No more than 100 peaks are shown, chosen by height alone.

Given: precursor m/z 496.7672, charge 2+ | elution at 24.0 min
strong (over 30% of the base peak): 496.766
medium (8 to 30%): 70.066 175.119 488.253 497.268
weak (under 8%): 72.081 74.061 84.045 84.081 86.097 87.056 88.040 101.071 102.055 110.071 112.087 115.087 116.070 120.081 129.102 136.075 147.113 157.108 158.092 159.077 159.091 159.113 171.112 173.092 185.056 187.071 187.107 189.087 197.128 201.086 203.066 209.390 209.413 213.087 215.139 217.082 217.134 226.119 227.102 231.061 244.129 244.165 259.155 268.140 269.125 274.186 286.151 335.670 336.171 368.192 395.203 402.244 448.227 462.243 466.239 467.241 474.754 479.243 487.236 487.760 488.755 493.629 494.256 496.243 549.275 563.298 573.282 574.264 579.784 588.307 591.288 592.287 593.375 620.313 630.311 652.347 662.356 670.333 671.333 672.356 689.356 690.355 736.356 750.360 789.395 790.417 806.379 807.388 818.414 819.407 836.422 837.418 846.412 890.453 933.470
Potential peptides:
  RFTGEVQR: 0.99
Chemical formula: C42H69N15O13
Calculated mass: 991.5199 Da
Intensity explained: 67%
Backbone bonds with an ion: 7 of 7
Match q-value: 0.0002
Source protein: NAD-dependent aldehyde dehydrogenase (RAM_03975, A0A9R0NRG6)
Protein's organism: Amycolatopsis mediterranei
Observed mass: 991.520 Da
Residues whose order the peaks leave open: none
Annotation:
72.08,imm. V
74.06,imm. T
84.05,imm. E-H2O
101.07,imm. Q
102.06,imm. E
112.09,imm. R-NH3
120.08,imm. F
157.11,y1-H2O
158.09,y1-NH3
175.12,y1
286.15,y2-NH3
402.24,y3
462.24,b4
487.76,precursor-H2O 2+
488.25,precursor-NH3 2+
488.76,precursor-NH3 2+ isotope
496.77,precursor 2+
497.27,precursor 2+ isotope
573.28,b5-H2O
574.26,b5-NH3
588.31,y5
591.29,b5
592.29,b5 isotope
662.36,a6
689.36,y6
690.36,b6
790.42,a7
818.41,b7
836.42,y7

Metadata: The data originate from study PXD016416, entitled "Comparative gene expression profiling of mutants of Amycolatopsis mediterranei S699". The biological source of the sample is Amycolatopsis mediterranei S699. Conditions of this sample: material: cells. Proteins were digested with trypsin. Mass spectrometer: Q Exactive.